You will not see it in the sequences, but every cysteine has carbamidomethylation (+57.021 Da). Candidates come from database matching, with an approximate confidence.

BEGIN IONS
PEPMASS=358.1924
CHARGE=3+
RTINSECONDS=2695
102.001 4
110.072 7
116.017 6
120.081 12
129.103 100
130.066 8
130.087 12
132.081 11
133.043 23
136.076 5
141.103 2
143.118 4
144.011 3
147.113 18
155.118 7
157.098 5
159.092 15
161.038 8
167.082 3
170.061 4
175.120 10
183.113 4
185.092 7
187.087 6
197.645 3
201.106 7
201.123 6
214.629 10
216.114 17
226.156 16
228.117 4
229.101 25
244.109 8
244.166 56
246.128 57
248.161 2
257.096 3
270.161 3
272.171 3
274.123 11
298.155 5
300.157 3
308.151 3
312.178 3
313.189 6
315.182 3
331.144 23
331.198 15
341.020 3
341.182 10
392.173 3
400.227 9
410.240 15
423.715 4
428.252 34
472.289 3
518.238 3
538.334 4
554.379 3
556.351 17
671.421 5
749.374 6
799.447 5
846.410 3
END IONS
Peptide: CLGWKPSPK, 99%
Modified residues: only the fixed ones; Formula: C49H77N13O12S; Explained intensity: 70%; Cleavages seen: 7 of 8; Protein match: long-chain-fatty-acid--CoA ligase (DPMN_041282, A0A9D4CYI0); Residues: 99-107; Order taken from the database: C1-L2
Identified fragments: 129.103 y1-H2O | 130.087 y1-NH3 | 133.043 a1 | 147.113 y1 | 157.098 y3-H2O++ | 159.092 immonium W | 167.082 int. PS-H2O | 185.092 int. PS | 214.629 y4++ | 216.114 int. GW-CO | 226.156 y2-H2O | 244.109 int. GW | 244.166 y2 | 246.128 a2 | 270.161 y5-NH3++ | 274.123 b2 | 313.189 y3-H2O | 315.182 int. WK | 331.144 b3 | 331.198 y3 | 400.227 y7++ | 410.240 y4-H2O | 428.252 y4 | 538.334 y5-H2O | 556.351 y5 | 799.447 y7

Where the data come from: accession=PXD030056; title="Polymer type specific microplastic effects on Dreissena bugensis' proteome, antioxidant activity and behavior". Sample origin: Dreissena rostriformis bugensis. The protease here was trypsin. Mass spectrometer used: Q Exactive HF-X.